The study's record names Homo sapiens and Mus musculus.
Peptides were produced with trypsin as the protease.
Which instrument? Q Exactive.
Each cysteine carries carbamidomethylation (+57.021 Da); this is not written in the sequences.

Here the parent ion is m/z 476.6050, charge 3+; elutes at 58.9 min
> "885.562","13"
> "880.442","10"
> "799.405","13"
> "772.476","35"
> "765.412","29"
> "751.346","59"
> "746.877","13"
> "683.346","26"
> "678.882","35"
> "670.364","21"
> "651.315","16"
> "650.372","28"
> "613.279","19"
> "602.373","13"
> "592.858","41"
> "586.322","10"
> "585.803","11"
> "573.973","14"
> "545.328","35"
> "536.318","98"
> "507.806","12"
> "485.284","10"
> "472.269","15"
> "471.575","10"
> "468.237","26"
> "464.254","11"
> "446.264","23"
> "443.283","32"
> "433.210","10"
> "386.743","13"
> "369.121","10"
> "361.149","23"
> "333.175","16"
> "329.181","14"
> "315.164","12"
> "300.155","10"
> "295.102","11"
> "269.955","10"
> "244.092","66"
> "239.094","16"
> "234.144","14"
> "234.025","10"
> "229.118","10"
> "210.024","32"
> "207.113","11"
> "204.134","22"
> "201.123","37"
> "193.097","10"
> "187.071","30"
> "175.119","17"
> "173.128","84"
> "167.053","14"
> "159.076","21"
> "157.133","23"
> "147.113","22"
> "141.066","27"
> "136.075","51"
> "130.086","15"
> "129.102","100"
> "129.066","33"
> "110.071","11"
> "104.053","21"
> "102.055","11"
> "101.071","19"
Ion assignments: [(147.113, "y(1) +K"), (602.373, "y(5)"), (772.476, "y(7) +GL"), (386.743, "y(7) 2+"), (885.562, "y(8) +I"), (443.283, "y(8) 2+"), (507.806, "y(9) 2+ +E"), (536.318, "y(10) 2+ +G"), (592.858, "y(11) 2+ +L"), (650.372, "y(12) 2+ +D"), (678.882, "y(13) 2+ +G"), (129.066, "b(2) +AG"), (244.092, "b(3) +D"), (129.102, "y(1)-H2O"), (130.086, "y(1)-NH3"), (670.364, "y(13)-NH3 2+"), (101.071, "a(2)"), (300.155, "int LGE"), (102.055, "immonium E")]
Best candidate: AGDLGEIGLNKGRK
Assignment confidence: 99%
PTMs: none
Elemental formula: C60H106N20O20
Theoretical neutral mass: 1426.7892 Da
Precursor error: +2.8 ppm
Cleavages seen: 9 of 13
Source protein: G patch domain-containing protein 1 (GPATCH1, Q9BRR8)
Protein positions: 265-278